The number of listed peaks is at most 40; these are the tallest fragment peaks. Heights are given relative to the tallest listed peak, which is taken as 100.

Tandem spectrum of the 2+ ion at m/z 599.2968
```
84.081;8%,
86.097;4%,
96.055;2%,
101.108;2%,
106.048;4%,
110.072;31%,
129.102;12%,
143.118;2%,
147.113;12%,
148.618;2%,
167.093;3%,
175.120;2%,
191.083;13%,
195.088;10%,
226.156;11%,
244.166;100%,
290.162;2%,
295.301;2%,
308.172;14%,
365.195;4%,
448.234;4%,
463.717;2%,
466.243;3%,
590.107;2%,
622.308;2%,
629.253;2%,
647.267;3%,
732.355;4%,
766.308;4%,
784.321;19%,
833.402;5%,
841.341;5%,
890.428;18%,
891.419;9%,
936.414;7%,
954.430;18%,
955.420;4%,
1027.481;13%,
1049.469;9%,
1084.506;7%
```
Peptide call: IGHGTSSAQDPK - almost certain
PTMs: none; Chemical formula: C49H80N16O19; Share of listed intensity explained: 78%; Bonds covered: 7 of 11; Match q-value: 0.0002; Source protein: Aminodeoxyfutalosine deaminase (add2, A0ABY3YY86); Residues: 243-254; Neutral mass: 1196.579 Da; Order not fixed by the main ion series: S6-D10
Peak annotations: 84.081 immonium K-NH3; 86.097 immonium L/I; 101.108 immonium K; 110.072 immonium H; 129.102 y1-H2O; 143.118 a2; 147.113 y1; 167.093 internal GH-CO; 195.088 internal GH; 226.156 y2-H2O; 244.166 y2; 290.162 b3-H2O; 308.172 b3; 365.195 b4; 448.234 b5-H2O; 466.243 b5; 732.355 y7; 833.402 y8; 890.428 y9; 936.414 b10-H2O; 954.430 b10; 1027.481 y10; 1084.506 y11

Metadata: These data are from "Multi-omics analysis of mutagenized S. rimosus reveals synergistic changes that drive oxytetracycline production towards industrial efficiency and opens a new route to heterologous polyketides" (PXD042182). The sample was prepared from Streptomyces rimosus subsp. rimosus. Sample conditions: material: cells. The protease used was trypsin. Acquired on Q Exactive HF. Fragment peaks have been charge-reduced to 1+ wherever their charge could be determined.